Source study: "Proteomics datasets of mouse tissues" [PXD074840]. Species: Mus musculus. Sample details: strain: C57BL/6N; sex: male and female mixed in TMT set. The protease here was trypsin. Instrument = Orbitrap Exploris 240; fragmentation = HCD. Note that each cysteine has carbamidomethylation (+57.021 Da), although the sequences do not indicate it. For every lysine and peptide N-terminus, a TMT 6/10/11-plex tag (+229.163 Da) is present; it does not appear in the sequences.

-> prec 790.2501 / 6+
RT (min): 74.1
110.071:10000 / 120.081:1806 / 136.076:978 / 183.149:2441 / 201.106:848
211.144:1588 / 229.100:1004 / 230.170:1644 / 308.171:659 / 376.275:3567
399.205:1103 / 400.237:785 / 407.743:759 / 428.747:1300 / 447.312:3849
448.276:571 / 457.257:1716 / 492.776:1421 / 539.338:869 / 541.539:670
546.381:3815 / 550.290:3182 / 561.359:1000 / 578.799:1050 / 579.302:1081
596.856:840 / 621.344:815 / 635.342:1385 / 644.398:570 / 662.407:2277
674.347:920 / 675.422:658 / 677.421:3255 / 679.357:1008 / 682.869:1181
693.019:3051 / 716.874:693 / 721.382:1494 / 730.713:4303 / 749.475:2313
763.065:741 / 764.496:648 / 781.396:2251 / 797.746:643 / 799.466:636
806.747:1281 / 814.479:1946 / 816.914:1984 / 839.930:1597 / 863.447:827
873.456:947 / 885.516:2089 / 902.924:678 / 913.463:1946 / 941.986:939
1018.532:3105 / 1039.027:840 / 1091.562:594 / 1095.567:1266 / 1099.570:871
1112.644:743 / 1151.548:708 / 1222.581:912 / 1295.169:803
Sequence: AFITHGGAN(deam)GLYEAIHHGIPMIGIPLFGEQHDNIAHMVAK
Probability correct: 0.99
Other contenders: none in contention
Chemical formula: C210[13C]8H333N55[15N]2O57S2 | Calculated monoisotopic mass: 4735.4561 Da | Precursor error: +0.2 ppm | Matched intensity: 87% | Bond coverage: 31 of 39 | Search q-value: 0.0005 | Observed mass: 4735.457 Da
Matched peaks:
110.071:10000 <H immonium> / 120.081:1806 <F immonium> / 136.076:978 <Y immonium> / 183.149:2441 <int(IP-CO)> / 201.106:848 <int(PM-CO)>
211.144:1588 <int(IP)> / 229.100:1004 <int(PM)> / 230.170:1644 <whole tag> / 308.171:659 <int(HGI)> / 376.275:3567 <y1>
399.205:1103 <int(GIPM)> / 400.237:785 <b5^2+> / 407.743:759 <y5^2+> / 428.747:1300 <b6^2+> / 447.312:3849 <y2>
448.276:571 <b2> / 457.257:1716 <b7^2+> / 492.776:1421 <b8^2+> / 539.338:869 <unknown> / 541.539:670 <unknown>
546.381:3815 <y3> / 550.290:3182 <b9^2+> / 561.359:1000 <b3> / 578.799:1050 <b10^2+> / 579.302:1081 <b10^2+ isotope>
596.856:840 <unknown> / 621.344:815 <unknown> / 635.342:1385 <b11^2+> / 644.398:570 <b4-H2O> / 662.407:2277 <b4>
674.347:920 <unknown> / 675.422:658 <unknown> / 677.421:3255 <y4> / 679.357:1008 <y16^3+> / 682.869:1181 <y10^2+>
693.019:3051 <b18^3+> / 716.874:693 <b12^2+> / 721.382:1494 <unknown> / 730.713:4303 <b19^3+> / 749.475:2313 <unknown>
763.065:741 <b20^3+> / 764.496:648 <unknown> / 781.396:2251 <b13^2+> / 797.746:643 <unknown> / 799.466:636 <b5>
806.747:1281 <b21^3+> / 814.479:1946 <y5> / 816.914:1984 <b14^2+> / 839.930:1597 <y13^2+> / 863.447:827 <b23^3+>
873.456:947 <b15^2+> / 885.516:2089 <y6> / 902.924:678 <unknown> / 913.463:1946 <y14^2+> / 941.986:939 <b16^2+>
1018.532:3105 <y16^2+> / 1039.027:840 <b18^2+> / 1091.562:594 <unknown> / 1095.567:1266 <b19^2+> / 1099.570:871 <b9>
1112.644:743 <y8> / 1151.548:708 <unknown> / 1222.581:912 <unknown> / 1295.169:803 <unknown>